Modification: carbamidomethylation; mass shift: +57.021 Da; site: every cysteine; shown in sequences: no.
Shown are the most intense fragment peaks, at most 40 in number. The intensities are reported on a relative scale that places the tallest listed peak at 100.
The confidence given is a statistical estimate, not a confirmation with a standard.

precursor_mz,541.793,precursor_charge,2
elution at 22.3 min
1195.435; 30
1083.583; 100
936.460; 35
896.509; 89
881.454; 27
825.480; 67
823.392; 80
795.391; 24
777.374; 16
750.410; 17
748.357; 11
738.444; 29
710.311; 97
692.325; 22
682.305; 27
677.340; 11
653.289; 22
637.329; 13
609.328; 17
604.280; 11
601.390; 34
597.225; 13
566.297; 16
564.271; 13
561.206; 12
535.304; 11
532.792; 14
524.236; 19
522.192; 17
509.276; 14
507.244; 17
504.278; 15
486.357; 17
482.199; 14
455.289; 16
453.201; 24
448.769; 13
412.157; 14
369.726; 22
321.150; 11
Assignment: GEASHDLLLK
How sure: confident
Molecular formula: C47H79N13O16; Intensity explained: 50%; Backbone bonds with an ion: 8 of 9; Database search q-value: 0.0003; Observed mass: 1081.571 Da; Stretches of unproven order: G1-E2
Assignments:
1195.435; 30 "?"
1083.583; 100 "?"
936.460; 35 "b9"
896.509; 89 "y8"
881.454; 27 "?"
825.480; 67 "y7"
823.392; 80 "b8"
795.391; 24 "?"
777.374; 16 "?"
750.410; 17 "?"
748.357; 11 "?"
738.444; 29 "y6"
710.311; 97 "b7"
692.325; 22 "?"
682.305; 27 "?"
677.340; 11 "?"
653.289; 22 "?"
637.329; 13 "?"
609.328; 17 "?"
604.280; 11 "?"
601.390; 34 "y5"
597.225; 13 "b6"
566.297; 16 "?"
564.271; 13 "?"
561.206; 12 "?"
535.304; 11 "?"
532.792; 14 "p-H2O²⁺"
524.236; 19 "?"
522.192; 17 "?"
509.276; 14 "?"
507.244; 17 "?"
504.278; 15 "y9-H2O²⁺"
486.357; 17 "y4"
482.199; 14 "b5"
455.289; 16 "?"
453.201; 24 "?"
448.769; 13 "y8²⁺"
412.157; 14 "?"
369.726; 22 "y6²⁺"
321.150; 11 "?"

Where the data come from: The enzyme used for digestion was trypsin. MS used: timsTOF Pro.